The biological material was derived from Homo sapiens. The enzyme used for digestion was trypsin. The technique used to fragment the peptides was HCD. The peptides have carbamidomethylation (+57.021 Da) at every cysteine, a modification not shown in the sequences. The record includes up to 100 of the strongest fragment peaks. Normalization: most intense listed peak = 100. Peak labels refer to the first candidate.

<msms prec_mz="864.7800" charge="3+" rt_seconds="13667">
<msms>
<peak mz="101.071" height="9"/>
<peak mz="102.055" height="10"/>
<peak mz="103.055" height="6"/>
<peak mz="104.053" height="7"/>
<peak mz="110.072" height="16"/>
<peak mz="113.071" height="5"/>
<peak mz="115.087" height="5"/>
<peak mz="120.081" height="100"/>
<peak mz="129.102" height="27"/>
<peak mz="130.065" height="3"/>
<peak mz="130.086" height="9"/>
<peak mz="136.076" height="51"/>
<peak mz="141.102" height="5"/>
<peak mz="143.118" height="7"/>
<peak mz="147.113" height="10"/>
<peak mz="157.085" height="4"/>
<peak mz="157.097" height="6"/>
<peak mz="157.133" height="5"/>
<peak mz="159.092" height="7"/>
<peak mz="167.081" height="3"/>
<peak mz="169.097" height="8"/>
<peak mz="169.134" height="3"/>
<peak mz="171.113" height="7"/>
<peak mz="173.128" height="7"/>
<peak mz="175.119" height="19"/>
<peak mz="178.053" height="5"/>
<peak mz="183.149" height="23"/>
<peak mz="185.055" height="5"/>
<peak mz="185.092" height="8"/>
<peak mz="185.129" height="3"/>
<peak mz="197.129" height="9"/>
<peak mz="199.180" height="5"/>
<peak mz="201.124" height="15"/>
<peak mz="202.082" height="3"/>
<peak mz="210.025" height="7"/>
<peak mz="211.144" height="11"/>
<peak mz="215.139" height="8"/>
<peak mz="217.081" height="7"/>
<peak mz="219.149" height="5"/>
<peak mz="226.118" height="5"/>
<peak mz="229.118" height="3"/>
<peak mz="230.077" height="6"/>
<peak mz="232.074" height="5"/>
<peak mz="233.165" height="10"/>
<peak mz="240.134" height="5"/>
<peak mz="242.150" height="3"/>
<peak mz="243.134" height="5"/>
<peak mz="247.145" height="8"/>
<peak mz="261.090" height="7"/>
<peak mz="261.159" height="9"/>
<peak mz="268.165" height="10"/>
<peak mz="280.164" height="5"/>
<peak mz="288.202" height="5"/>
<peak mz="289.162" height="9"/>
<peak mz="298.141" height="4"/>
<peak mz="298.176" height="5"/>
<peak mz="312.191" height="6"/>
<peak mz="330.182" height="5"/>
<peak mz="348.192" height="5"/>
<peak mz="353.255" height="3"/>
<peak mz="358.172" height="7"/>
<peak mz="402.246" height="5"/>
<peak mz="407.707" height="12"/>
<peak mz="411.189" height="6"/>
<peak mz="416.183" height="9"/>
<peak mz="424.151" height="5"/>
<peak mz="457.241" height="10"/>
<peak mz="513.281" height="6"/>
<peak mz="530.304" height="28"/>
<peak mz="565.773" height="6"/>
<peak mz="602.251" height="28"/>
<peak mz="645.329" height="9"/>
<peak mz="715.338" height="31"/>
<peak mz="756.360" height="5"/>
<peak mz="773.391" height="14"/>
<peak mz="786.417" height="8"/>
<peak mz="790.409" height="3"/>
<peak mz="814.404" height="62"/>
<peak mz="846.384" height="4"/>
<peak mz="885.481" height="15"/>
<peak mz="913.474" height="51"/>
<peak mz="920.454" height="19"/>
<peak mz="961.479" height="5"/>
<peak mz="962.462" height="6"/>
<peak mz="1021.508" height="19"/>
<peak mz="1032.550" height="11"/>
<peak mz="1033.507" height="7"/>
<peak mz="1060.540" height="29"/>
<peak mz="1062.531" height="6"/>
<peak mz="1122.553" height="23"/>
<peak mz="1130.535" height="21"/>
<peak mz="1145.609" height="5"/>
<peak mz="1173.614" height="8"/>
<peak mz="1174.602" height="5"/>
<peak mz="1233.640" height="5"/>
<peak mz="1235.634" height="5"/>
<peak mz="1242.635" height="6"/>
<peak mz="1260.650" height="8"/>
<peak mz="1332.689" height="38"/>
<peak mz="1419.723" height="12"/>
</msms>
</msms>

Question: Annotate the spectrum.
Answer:
ion	m/z
y1+	175.119
y2+	289.162
y3+	402.246
y4+	530.304
y5+	645.329
y6+	773.391
y7+	920.454
y8+	1021.508
y9+	1122.553
y10+	1235.634
y11+	1332.689
y12+	1419.723
b4+	416.183
b6+	602.251
b7+	715.338
b7++	358.172
b8+	814.404
b8++	407.707
b9+	913.474
b9++	457.241
b10+	1060.540
b11+	1173.614
b12+	1260.650
b15++	786.417
y4-NH3+	513.281
y6-NH3+	756.360
b12-H2O+	1242.635
a9+	885.481
a10+	1032.550
int SP-CO	157.097
int SP-H2O	167.081
int LS-CO	173.128
int PL-CO	183.149
int SP	185.092
int LT-H2O	197.129
int LS	201.124
int PL	211.144
int LT	215.139
int VF-CO	219.149
int DL	229.118
int FL-CO	233.165
int QL	242.150
int VF	247.145
int FL	261.159
int LSP-H2O	280.164
int LSP	298.176
int PLT	312.191
int FLS-H2O	330.182
int FLS	348.192
Imm-Q	101.071
Imm-F	120.081

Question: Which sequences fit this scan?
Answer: GRSDADLVVFLSPLTTFQDQLNR
Confidence: strong

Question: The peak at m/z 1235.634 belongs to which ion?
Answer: The signal at m/z 1235.634 corresponds to y10+, namely the last 10 residues (LTTFQDQLNR), charge 1+.

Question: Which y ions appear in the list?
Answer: y1, y2, y3, y4, y5, y6, y7, y8, y9, y10, y11 and y12.

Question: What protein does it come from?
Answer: 2'-5'-oligoadenylate synthase 1 (OAS1, P00973), residues 72 to 94.

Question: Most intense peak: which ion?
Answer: The ion observed at m/z 120.081 is Imm-F. It represents the immonium ion of phenylalanine.